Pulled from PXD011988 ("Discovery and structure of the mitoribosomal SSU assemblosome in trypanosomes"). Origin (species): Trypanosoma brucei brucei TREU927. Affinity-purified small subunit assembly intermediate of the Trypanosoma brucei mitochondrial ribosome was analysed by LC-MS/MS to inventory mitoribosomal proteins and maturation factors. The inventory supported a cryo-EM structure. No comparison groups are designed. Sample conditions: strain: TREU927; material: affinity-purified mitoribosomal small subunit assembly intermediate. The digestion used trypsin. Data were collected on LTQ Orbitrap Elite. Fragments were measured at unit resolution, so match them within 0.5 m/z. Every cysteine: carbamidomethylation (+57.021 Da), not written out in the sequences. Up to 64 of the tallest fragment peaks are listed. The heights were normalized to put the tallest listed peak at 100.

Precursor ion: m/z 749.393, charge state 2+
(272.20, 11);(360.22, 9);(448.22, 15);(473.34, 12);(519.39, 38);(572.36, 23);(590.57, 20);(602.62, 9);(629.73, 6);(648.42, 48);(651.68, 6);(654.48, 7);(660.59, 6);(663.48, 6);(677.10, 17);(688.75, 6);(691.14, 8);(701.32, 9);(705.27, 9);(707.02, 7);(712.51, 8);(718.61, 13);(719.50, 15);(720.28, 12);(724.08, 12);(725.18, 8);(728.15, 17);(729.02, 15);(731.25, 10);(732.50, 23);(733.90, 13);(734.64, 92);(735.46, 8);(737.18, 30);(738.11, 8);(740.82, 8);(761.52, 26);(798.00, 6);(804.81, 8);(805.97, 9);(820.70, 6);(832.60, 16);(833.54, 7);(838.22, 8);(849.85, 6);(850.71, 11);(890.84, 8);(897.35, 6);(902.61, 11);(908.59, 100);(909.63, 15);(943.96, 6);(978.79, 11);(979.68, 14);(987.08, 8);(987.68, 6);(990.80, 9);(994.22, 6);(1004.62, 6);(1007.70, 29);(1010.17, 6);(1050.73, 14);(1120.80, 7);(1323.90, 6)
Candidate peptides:
#1 ETFLVFLEACLR [99%]
Modified residues: only the fixed ones | Theoretical neutral mass: 1496.7697 Da | Backbone bonds with an ion: 8 of 11 | Species: Trypanosoma brucei
Ions assigned:
  360.22 b3-H2O
  448.22 y3
  473.34 b4-H2O
  519.39 y4
  572.36 b5-H2O
  590.57 b5
  648.42 y5
  719.50 b6-H2O
  761.52 y6
  832.60 b7-H2O
  833.54 b7-H2O 13C
  850.71 b7
  908.59 y7
  909.63 y7 13C
  979.68 b8
  1007.70 y8
  1050.73 b9
  1120.80 y9
  1323.90 b11